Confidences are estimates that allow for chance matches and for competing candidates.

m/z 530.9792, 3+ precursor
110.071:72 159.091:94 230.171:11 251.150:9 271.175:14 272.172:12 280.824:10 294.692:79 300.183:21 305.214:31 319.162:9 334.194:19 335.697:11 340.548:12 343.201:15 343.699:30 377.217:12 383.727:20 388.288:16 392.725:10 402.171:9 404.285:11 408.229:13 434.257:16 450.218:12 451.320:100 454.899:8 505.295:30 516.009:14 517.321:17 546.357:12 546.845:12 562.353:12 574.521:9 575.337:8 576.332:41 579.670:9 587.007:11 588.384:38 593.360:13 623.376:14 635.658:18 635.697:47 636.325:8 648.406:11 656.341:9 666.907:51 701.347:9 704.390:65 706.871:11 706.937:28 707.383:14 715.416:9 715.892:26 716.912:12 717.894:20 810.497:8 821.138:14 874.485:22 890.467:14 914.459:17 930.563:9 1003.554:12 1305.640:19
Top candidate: (tmtpro)-EAAQWLHK(tmtpro)
Reliability: 99%
PTMs: a TMTpro tag on the N-terminus and a TMTpro tag on K8
Calculated mass: 1589.9175 Da
Explained intensity: 44%
Marked peaks:
110.071 72 immonium H
159.091 94 immonium W
230.171 11 unknown
251.150 9 int. LH
271.175 14 unknown
272.172 12 unknown
280.824 10 unknown
294.692 79 y2²⁺
300.183 21 unknown
305.214 31 tag ion
319.162 9 unknown
334.194 19 unknown
335.697 11 unknown
340.548 12 unknown
343.201 15 unknown
343.699 30 unknown
377.217 12 unknown
383.727 20 unknown
388.288 16 unknown
392.725 10 unknown
402.171 9 unknown
404.285 11 unknown
408.229 13 unknown
434.257 16 b1
450.218 12 unknown
451.320 100 y1
454.899 8 unknown
505.295 30 b2
516.009 14 unknown
517.321 17 unknown
546.357 12 unknown
546.845 12 unknown
562.353 12 unknown
574.521 9 unknown
575.337 8 unknown
576.332 41 b3
579.670 9 unknown
587.007 11 unknown
588.384 38 y2
593.360 13 unknown
623.376 14 unknown
635.658 18 unknown
635.697 47 unknown
636.325 8 unknown
648.406 11 unknown
656.341 9 unknown
666.907 51 unknown
701.347 9 unknown
704.390 65 b4
706.871 11 unknown
706.937 28 unknown
707.383 14 unknown
715.416 9 unknown
715.892 26 unknown
716.912 12 unknown
717.894 20 unknown
810.497 8 unknown
821.138 14 unknown
874.485 22 unknown
890.467 14 b5
914.459 17 unknown
930.563 9 unknown
1003.554 12 b6
1305.640 19 unknown

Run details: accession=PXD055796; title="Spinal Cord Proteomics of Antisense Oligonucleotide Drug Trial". Biological source: Homo sapiens. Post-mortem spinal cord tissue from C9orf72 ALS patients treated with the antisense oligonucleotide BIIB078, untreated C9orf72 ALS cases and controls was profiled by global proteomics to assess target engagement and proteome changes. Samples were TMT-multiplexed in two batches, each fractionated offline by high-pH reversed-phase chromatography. Sample conditions: run type: fraction series; material: spinal cord tissue; extract: high-pH reversed-phase peptide fraction; fraction: 05. Digestion of the proteins employed trypsin. Acquisition details: instrument Orbitrap Astral, fragmentation HCD.